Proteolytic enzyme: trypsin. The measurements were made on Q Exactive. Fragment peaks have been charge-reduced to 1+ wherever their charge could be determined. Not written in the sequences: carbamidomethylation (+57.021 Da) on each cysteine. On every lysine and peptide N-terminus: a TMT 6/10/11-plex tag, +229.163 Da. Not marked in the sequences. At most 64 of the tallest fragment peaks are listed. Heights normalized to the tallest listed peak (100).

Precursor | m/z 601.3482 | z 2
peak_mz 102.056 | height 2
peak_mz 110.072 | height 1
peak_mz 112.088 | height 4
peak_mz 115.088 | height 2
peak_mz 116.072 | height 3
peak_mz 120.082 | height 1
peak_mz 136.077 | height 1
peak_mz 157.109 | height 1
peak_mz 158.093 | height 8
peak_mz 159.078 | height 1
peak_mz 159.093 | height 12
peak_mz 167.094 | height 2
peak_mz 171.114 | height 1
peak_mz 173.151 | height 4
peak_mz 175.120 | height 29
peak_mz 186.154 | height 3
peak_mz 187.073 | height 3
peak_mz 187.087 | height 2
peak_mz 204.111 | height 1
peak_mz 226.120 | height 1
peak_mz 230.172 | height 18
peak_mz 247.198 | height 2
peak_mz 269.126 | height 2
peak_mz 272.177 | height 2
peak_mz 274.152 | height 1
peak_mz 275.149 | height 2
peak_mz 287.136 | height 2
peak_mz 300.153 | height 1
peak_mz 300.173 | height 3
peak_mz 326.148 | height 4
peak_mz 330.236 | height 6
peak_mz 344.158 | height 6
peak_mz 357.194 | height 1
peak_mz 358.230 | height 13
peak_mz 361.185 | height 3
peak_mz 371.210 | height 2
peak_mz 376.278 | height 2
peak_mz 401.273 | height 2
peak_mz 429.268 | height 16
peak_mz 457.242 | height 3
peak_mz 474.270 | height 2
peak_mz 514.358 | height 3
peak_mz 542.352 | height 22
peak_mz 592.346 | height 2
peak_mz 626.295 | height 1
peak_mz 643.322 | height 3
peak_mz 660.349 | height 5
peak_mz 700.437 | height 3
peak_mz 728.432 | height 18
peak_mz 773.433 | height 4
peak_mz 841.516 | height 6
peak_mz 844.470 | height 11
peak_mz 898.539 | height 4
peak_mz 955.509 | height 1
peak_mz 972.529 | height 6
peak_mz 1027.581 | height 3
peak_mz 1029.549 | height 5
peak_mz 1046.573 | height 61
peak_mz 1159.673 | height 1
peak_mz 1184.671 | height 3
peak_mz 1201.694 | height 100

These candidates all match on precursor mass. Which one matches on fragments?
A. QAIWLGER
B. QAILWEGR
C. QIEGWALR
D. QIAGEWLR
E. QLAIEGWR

The answer is QAIWLGER, option A.

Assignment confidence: 0.99
Peak annotations: 1201.694 [precursor], 175.120 [y(1)], 542.352 [b(3)], 230.172 [tag ion], 728.432 [b(4)], 429.268 [b(2)], 358.230 [b(1)], 159.093 [imm W], 844.470 [y(7)], 158.093 [y(1)-NH3], 330.236 [a(1)], 344.158 [y(3)-NH3], 841.516 [b(5)], 660.349 [y(5)], 112.088 [imm R-NH3], 773.433 [y(6)], 898.539 [b(6)], 1027.581 [b(7)], 187.073 [internal GE], 300.173 [internal IW], 700.437 [a(4)], 361.185 [y(3)], 514.358 [a(3)], 643.322 [y(5)-NH3], 457.242 [y(4)-NH3], 401.273 [a(2)], 371.210 [internal AIW], 474.270 [y(4)], 272.177 [internal IW-CO], 102.056 [imm E], 287.136 [y(2)-NH3], 592.346 [precursor-H2O++], 159.078 [internal GE-CO], 171.114 [internal LG], 157.109 [y(1)-H2O], 357.194 [internal WLG]